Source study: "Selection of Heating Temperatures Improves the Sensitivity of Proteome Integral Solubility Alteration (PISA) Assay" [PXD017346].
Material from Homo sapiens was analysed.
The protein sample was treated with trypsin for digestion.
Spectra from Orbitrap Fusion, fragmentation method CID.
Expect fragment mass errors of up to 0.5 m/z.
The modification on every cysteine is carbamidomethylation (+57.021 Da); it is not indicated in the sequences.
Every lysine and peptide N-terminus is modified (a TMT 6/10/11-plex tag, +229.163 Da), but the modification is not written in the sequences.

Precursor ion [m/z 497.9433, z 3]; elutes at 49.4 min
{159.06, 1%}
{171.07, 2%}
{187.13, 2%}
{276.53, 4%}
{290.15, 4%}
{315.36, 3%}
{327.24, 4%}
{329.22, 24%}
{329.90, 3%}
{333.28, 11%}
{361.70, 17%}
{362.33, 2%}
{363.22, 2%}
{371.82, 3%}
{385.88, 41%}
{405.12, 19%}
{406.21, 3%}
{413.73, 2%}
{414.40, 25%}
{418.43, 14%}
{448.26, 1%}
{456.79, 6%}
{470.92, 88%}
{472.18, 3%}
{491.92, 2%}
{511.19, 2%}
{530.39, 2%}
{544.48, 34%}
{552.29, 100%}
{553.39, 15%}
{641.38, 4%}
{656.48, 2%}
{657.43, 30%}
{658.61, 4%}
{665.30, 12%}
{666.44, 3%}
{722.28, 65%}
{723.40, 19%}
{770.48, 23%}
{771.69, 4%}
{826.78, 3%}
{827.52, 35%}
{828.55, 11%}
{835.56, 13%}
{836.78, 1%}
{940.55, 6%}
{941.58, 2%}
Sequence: QIWLGLFDDR
Match probability: 99%
Calculated mass: 1490.8085 Da
Share of listed intensity explained: 92%
Bonds covered: 6 of 9
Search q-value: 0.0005
Protein: Arf-GAP domain and FG repeat-containing protein 1 (AGFG1, P52594)
Location: 91-100
Order not shown by the fragments: Q1-W3, D9-R10
Ion assignments: 159.06 = imm W | 276.53 = y4^2 | 290.15 = y2 | 329.22 = b3^2 | 333.28 = y5^2 | 361.70 = y6^2 | 385.88 = b4^2 | 405.12 = y3 | 406.21 = y3 13C | 414.40 = b5^2 | 418.43 = y7^2 | 470.92 = b6^2 | 491.92 = p-H2O^3 | 544.48 = b7^2 | 552.29 = y4 | 553.39 = y4 13C | 657.43 = b3 | 658.61 = b3 13C | 665.30 = y5 | 666.44 = y5 13C | 722.28 = y6 | 723.40 = y6 13C | 770.48 = b4 | 827.52 = b5 | 828.55 = b5 13C | 835.56 = y7 | 940.55 = b6 | 941.58 = b6 13C